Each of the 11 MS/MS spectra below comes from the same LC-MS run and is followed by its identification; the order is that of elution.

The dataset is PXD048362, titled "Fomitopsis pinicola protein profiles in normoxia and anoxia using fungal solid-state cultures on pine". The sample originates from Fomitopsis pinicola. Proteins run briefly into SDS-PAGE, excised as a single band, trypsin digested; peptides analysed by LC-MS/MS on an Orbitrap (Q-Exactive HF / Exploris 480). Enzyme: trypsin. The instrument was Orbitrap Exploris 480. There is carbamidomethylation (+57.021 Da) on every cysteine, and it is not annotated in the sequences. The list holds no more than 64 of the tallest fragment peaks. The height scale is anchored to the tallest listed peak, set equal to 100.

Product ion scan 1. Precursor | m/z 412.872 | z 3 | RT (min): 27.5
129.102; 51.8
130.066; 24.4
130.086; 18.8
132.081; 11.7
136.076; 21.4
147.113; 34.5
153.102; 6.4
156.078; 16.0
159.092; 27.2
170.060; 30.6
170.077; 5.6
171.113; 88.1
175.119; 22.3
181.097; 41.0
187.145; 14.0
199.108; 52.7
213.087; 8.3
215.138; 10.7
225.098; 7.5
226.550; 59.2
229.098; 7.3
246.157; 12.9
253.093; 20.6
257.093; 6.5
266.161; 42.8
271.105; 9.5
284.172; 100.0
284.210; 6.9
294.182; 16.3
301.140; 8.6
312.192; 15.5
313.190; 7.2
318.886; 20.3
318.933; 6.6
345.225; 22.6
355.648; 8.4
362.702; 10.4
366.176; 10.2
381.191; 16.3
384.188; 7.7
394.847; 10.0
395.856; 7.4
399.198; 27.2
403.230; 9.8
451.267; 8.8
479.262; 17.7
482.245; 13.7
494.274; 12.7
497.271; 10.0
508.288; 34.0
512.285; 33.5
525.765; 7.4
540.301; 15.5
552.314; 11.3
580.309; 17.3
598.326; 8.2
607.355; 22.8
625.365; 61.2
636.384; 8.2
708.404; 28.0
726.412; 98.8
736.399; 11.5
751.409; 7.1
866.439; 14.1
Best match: WSPDDKYVAR 90%
Bonds covered: 9 of 9
Measured neutral mass: 1235.594 Da
Peak assignments: 175.12 y1+; 246.16 y2+; 345.23 y3+; 508.29 y4+; 636.38 y5+; 751.41 y6+; 866.44 y7+; 482.25 y8++; 525.77 y9++; 136.08 imm Y; 159.09 imm W

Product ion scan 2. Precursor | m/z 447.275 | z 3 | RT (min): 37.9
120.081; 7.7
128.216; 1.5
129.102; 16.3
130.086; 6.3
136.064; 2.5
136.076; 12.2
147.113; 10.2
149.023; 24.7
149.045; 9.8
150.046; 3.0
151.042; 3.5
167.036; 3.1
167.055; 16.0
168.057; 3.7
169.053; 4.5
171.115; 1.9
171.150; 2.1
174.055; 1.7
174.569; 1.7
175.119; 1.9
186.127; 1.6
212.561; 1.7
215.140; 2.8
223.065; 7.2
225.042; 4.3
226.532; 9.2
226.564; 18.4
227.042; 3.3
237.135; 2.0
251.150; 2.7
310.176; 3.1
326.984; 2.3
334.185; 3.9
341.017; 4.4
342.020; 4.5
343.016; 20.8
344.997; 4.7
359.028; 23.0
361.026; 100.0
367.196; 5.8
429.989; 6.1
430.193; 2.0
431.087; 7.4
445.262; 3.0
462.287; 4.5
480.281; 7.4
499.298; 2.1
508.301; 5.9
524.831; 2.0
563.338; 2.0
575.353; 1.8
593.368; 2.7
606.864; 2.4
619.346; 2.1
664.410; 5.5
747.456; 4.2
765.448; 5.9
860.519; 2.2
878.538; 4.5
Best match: KPVHLTAILGYK 99%
Bonds covered: 9 of 11
Source protein: 60S ribosomal protein L3 (FOMPIDRAFT_1022664, S8FN91)
Position in protein: 39-50
Measured neutral mass: 1338.803 Da
Peak assignments: 147.11 y1+; 310.18 y2+; 367.20 y3+; 480.28 y4+; 593.37 y5+; 664.41 y6+; 765.45 y7+; 878.54 y8+; 508.30 y9++; 462.29 b4+; 747.46 b7+; 860.52 b8+; 129.10 y1-H2O+; 130.09 y1-NH3+; 499.30 y9-H2O++; 445.26 b4-NH3+; 136.08 imm Y

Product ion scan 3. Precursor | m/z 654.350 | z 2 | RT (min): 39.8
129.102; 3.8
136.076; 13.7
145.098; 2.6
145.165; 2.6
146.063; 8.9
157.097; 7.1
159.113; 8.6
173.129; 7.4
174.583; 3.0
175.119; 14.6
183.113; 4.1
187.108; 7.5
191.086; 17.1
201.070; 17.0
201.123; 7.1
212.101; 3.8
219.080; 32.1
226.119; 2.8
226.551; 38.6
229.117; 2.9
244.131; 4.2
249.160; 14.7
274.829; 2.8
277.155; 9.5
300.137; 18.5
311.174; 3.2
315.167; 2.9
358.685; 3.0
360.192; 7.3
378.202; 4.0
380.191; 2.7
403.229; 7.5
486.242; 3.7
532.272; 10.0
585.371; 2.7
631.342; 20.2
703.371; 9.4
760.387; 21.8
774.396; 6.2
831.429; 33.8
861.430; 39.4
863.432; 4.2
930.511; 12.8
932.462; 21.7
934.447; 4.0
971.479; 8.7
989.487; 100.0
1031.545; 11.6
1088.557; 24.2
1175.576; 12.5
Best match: LYTVGAGTQEIR 99%
Bonds covered: 5 of 11
Measured neutral mass: 1306.685 Da
Peak assignments: 175.12 y1+; 703.37 y6+; 831.43 y8+; 1031.55 y10+; 277.16 b2+; 378.20 b3+; 360.19 b3-H2O+; 249.16 a2+; 136.08 imm Y
Likely co-fragmented peptide: MSVGATEVEVER (2+), giving 219.08 b2+; 403.23 y3+; 532.27 y4+; 631.34 y5+; 760.39 y6+; 861.43 y7+; 932.46 y8+; 989.49 y9+; 1088.56 y10+

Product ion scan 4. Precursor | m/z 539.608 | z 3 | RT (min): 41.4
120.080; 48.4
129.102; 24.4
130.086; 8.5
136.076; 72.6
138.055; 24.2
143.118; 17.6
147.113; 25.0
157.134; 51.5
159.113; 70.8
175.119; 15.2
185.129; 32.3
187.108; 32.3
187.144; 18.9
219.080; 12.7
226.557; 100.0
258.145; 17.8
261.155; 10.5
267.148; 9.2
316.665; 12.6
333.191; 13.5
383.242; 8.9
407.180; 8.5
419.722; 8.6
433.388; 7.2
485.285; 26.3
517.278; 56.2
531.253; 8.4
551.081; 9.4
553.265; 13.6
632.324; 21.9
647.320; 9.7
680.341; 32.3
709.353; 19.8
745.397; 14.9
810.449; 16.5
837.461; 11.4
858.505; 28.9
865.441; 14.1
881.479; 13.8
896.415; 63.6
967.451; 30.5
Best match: RGGTIM[+15.9949]IYGVYENK 99%
Bonds covered: 7 of 13
Measured neutral mass: 1615.802 Da
Peak assignments: 147.11 y1+; 261.16 y2+; 553.27 y4+; 709.35 y6+; 485.29 b5+; 632.32 b6+; 316.67 b6++; 745.40 b7+; 129.10 y1-H2O+; 130.09 y1-NH3+; 136.08 imm Y

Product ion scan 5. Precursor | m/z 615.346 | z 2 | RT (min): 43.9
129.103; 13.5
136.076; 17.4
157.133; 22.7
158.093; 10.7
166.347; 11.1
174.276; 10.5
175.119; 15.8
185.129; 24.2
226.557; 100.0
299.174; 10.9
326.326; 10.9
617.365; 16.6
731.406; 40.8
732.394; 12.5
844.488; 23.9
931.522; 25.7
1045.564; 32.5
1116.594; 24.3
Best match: IANSLNTVIER 99%
Bonds covered: 7 of 10
Measured neutral mass: 1228.677 Da
Peak assignments: 175.12 y1+; 617.37 y5+; 731.41 y6+; 844.49 y7+; 931.52 y8+; 1045.56 y9+; 1116.59 y10+; 185.13 b2+; 299.17 b3+; 158.09 y1-NH3+; 157.13 a2+

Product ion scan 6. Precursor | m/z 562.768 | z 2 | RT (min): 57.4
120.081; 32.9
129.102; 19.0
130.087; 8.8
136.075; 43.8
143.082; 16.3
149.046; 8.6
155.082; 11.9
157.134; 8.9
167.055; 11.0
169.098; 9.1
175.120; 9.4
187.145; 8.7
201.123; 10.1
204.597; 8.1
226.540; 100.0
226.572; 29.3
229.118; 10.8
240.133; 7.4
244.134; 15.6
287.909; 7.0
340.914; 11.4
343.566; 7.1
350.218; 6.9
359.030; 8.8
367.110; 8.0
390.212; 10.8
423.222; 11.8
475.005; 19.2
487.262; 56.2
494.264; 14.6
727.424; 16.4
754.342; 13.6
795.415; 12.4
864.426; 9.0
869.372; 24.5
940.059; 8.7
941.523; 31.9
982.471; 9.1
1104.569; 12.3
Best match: AALDMEAFEK 99%
Bonds covered: 5 of 9
Measured neutral mass: 1123.521 Da
Peak assignments: 423.22 y3+; 494.26 y4+; 754.34 y6+; 869.37 y7+; 982.47 y8+; 143.08 b2+; 129.10 y1-H2O+; 130.09 y1-NH3+; 120.08 imm F

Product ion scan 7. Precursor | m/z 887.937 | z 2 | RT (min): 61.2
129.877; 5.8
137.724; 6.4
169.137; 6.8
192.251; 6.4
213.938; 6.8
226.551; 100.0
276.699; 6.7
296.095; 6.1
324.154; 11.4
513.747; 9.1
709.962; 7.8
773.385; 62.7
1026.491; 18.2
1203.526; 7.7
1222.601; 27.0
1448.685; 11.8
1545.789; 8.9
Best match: QTPPEPVPESEVYFR 90%
Bonds covered: 4 of 14
Source protein: PCI domain-containing protein (FOMPIDRAFT_1146329, S8E7A2)
Position in protein: 117-131
Measured neutral mass: 1773.859 Da
Peak assignments: 1026.49 y8+; 513.75 y8++; 1222.60 y10+; 1448.69 y12+; 1545.79 y13+; 773.39 y13++; 324.15 PPE internal

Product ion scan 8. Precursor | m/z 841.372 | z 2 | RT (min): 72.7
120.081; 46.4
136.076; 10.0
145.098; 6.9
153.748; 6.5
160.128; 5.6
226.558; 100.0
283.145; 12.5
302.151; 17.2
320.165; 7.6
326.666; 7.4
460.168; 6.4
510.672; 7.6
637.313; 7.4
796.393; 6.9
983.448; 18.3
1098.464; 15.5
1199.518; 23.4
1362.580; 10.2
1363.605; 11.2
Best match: ATFYTDSMQSPFMR 90%
Bonds covered: 5 of 13
Source protein: Glucose-methanol-choline oxidoreductase N-terminal domain-containing protein (FOMPIDRAFT_1030775, S8FNA5)
Position in protein: 67-80
Measured neutral mass: 1680.729 Da
Peak assignments: 637.31 y5+; 983.45 y8+; 1098.46 y9+; 1199.52 y10+; 1362.58 y11+; 320.17 b3+; 302.15 b3-H2O+; 145.10 a2+; 120.08 imm F; 136.08 imm Y

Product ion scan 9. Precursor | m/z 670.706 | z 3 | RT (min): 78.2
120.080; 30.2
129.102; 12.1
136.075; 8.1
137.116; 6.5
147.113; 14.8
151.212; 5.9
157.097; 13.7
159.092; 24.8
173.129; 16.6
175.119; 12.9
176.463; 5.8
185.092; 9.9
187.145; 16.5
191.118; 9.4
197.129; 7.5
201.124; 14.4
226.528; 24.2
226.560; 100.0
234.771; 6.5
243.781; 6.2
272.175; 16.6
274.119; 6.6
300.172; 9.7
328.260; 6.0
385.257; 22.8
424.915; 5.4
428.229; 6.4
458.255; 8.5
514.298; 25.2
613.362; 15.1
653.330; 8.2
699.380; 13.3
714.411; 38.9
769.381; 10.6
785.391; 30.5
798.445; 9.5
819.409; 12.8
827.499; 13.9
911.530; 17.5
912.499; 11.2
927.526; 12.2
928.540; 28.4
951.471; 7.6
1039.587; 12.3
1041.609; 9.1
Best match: SVLHSFNPSITITVPELR 90%
Bonds covered: 8 of 17
Source protein: Beta-mannosidase A (FOMPIDRAFT_63334, S8F5T1)
Position in protein: 237-254
Measured neutral mass: 2009.096 Da
Peak assignments: 175.12 y1+; 514.30 y4+; 613.36 y5+; 714.41 y6+; 827.50 y7+; 928.54 y8+; 912.50 y16++; 785.39 b7+; 699.38 b13++; 911.53 y8-NH3+; 653.33 b6-H2O+; 951.47 b9-H2O+; 120.08 imm F

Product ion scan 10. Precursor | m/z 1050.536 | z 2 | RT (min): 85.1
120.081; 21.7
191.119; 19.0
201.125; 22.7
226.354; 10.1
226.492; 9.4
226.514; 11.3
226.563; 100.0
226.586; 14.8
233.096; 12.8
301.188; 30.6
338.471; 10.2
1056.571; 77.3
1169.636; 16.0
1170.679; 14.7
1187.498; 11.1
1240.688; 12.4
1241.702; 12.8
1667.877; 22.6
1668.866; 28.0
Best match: SLMTPSNEALPDEAITALAR 90%
Bonds covered: 5 of 19
Source protein: FAD-binding PCMH-type domain-containing protein (FOMPIDRAFT_90150, S8FJ82)
Position in protein: 354-373
Measured neutral mass: 2099.057 Da
Peak assignments: 1056.57 y10+; 1169.64 y11+; 1240.69 y12+; 1667.88 y16+; 201.13 b2+; 1241.70 y12+ isotope; 1668.87 y16+ isotope

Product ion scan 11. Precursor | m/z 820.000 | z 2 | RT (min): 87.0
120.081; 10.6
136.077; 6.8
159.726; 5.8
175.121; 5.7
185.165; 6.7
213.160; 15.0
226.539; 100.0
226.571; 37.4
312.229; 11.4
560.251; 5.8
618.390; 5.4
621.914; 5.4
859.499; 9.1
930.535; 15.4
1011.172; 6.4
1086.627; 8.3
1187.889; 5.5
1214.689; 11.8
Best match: VLVIGAGVAGLSAIATAR 90%
Bonds covered: 7 of 17
Measured neutral mass: 1637.985 Da
Peak assignments: 175.12 y1+; 859.50 y9+; 930.54 y10+; 1086.63 y12+; 1214.69 y14+; 213.16 b2+; 312.23 b3+; 185.17 a2+